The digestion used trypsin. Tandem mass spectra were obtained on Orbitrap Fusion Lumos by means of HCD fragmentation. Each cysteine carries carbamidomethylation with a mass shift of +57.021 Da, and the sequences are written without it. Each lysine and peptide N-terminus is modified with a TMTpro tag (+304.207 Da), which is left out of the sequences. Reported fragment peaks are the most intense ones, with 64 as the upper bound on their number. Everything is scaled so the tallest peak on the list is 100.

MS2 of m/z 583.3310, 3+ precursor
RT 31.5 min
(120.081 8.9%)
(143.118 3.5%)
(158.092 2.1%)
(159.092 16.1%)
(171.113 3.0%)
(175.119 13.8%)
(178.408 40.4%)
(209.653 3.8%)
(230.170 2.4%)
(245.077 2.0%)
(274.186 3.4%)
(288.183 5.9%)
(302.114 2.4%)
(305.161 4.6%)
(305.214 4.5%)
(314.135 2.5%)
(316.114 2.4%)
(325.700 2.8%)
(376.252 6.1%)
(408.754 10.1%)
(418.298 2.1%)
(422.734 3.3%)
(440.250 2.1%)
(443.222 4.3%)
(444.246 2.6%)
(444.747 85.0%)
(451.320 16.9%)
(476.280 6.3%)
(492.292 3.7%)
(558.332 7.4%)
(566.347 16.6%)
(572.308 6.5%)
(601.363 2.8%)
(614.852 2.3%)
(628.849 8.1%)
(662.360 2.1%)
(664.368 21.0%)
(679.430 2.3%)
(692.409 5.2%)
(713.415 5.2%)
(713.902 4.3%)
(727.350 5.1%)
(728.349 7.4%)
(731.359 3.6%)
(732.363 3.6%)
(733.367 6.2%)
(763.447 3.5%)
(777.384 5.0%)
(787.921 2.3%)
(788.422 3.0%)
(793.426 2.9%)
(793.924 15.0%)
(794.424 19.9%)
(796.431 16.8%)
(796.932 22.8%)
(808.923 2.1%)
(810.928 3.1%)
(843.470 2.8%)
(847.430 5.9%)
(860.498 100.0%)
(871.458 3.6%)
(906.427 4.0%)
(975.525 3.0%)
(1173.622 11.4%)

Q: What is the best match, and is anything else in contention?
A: NRPTDPASLAVFR (0.99)

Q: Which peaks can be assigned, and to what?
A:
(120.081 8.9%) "immonium F"
(143.118 3.5%) "internal AV-CO"
(158.092 2.1%) "y1-NH3+"
(159.092 16.1%) "unknown"
(171.113 3.0%) "internal AV"
(175.119 13.8%) "y1+"
(178.408 40.4%) "unknown"
(209.653 3.8%) "unknown"
(230.170 2.4%) "unknown"
(245.077 2.0%) "unknown"
(274.186 3.4%) "unknown"
(288.183 5.9%) "b2++"
(302.114 2.4%) "unknown"
(305.161 4.6%) "y2-NH3+"
(305.214 4.5%) "cleaved tag"
(314.135 2.5%) "internal PTD"
(316.114 2.4%) "unknown"
(325.700 2.8%) "unknown"
(376.252 6.1%) "unknown"
(408.754 10.1%) "unknown"
(418.298 2.1%) "unknown"
(422.734 3.3%) "unknown"
(440.250 2.1%) "internal PASLA"
(443.222 4.3%) "unknown"
(444.246 2.6%) "unknown"
(444.747 85.0%) "b5++"
(451.320 16.9%) "unknown"
(476.280 6.3%) "unknown"
(492.292 3.7%) "y4+"
(558.332 7.4%) "b2-NH3+"
(566.347 16.6%) "unknown"
(572.308 6.5%) "b8++"
(601.363 2.8%) "unknown"
(614.852 2.3%) "unknown"
(628.849 8.1%) "b9++"
(662.360 2.1%) "unknown"
(664.368 21.0%) "b10++"
(679.430 2.3%) "unknown"
(692.409 5.2%) "y6+"
(713.415 5.2%) "unknown"
(713.902 4.3%) "b11++"
(727.350 5.1%) "unknown"
(728.349 7.4%) "unknown"
(731.359 3.6%) "unknown"
(732.363 3.6%) "unknown"
(733.367 6.2%) "unknown"
(763.447 3.5%) "y7+"
(777.384 5.0%) "unknown"
(787.921 2.3%) "unknown"
(788.422 3.0%) "unknown"
(793.426 2.9%) "unknown"
(793.924 15.0%) "unknown"
(794.424 19.9%) "unknown"
(796.431 16.8%) "unknown"
(796.932 22.8%) "unknown"
(808.923 2.1%) "unknown"
(810.928 3.1%) "unknown"
(843.470 2.8%) "y8-NH3+"
(847.430 5.9%) "unknown"
(860.498 100.0%) "y8+"
(871.458 3.6%) "b5-NH3+"
(906.427 4.0%) "unknown"
(975.525 3.0%) "y9+"
(1173.622 11.4%) "y11+"